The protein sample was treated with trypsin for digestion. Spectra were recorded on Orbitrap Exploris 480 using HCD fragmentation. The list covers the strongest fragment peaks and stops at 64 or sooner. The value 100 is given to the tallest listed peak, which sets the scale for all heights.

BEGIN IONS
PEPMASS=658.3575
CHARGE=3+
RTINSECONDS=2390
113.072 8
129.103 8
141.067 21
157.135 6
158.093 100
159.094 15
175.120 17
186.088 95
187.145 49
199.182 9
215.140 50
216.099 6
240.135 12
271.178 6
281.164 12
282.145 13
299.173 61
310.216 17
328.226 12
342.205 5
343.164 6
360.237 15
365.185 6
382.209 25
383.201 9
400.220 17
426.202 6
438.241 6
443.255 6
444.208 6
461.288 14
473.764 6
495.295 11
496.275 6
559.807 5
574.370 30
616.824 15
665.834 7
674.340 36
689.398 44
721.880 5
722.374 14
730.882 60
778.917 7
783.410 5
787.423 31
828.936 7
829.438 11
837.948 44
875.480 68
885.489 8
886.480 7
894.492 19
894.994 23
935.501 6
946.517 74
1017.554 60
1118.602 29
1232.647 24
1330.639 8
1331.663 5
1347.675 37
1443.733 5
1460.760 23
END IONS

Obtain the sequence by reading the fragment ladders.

From precursor m/z 658.3575 and charge 3+, the neutral mass comes to 1972.051 Da.

Beginning at water plus a proton (19.018), read the y ions from the C-terminus:
y1 175.120: +156.102 = R
y3 360.237: +185.117 = possibly G + K
y4 461.288: +101.051 = T
y5 574.370: +113.082 = L/I
y6 689.398: +115.028 = D
y7 875.480: +186.082 = W
y8 946.517: +71.037 = A
y9 1017.554: +71.037 = A
y10 1118.602: +101.048 = T
y11 1232.647: +114.045 = N
y12 1347.675: +115.028 = D
y13 1460.760: +113.085 = L/I
What remains between the final y ion and the whole peptide (MH+)? 512.30 = a stretch of undetermined residues

b ions: N-terminus first, starting mass one proton (1.007):
b2 186.088: +185.081 = possibly A + N, or G + Q
b3 299.173: +113.085 = L/I
b4 400.220: +101.047 = T

Given the precursor mass, the b ion at 400.220 and the y ion at 1460.760 break bonds that are 113.09 apart: L/I

Partial sequence: [185.081]LTLLDNTAAWDLT[185.117]R. Each L may be isoleucine.

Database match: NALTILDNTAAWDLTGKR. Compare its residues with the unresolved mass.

The gap of 185.081 is NA, calculated 185.080.
The gap of 185.117 is GK, calculated 185.116.
Peptide mass: 1972.038 Da (calculated).

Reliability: confident
Fragment annotation: 158.093 (a2) | 159.094 (imm(W)) | 175.120 (y1) | 186.088 (b2) | 187.145 (LT-CO internal) | 215.140 (LT internal) | 216.099 (NT internal) | 271.178 (a3) | 281.164 (b3-H2O) | 282.145 (b3-NH3) | 299.173 (b3) | 310.216 (LTI-H2O internal) | 328.226 (LTI internal) | 342.205 (ILD internal) | 343.164 (LDN internal) | 360.237 (y3) | 382.209 (b4-H2O) | 400.220 (b4) | 438.241 (y7²⁺) | 443.255 (TILD internal) | 444.208 (LDNT internal) | 461.288 (y4) | 473.764 (y8²⁺) | 495.295 (b5-H2O) | 496.275 (b5-NH3) | 559.807 (y10²⁺) | 574.370 (y5) | 616.824 (y11²⁺) | 674.340 (y12²⁺) | 689.398 (y6) | 721.880 (y13-H2O²⁺) | 722.374 (y13-NH3²⁺) | 730.882 (y13²⁺) | 778.917 (y14-NH3²⁺) | 787.423 (y14²⁺) | 828.936 (y15-H2O²⁺) | 829.438 (y15-NH3²⁺) | 837.948 (y15²⁺) | 875.480 (y7) | 885.489 (y16-H2O²⁺) | 894.492 (y16²⁺) | 894.994 (y16²⁺+i) | 946.517 (y8) | 1017.554 (y9) | 1118.602 (y10) | 1232.647 (y11) | 1330.639 (y12-NH3) | 1347.675 (y12) | 1443.733 (y13-NH3) | 1460.760 (y13)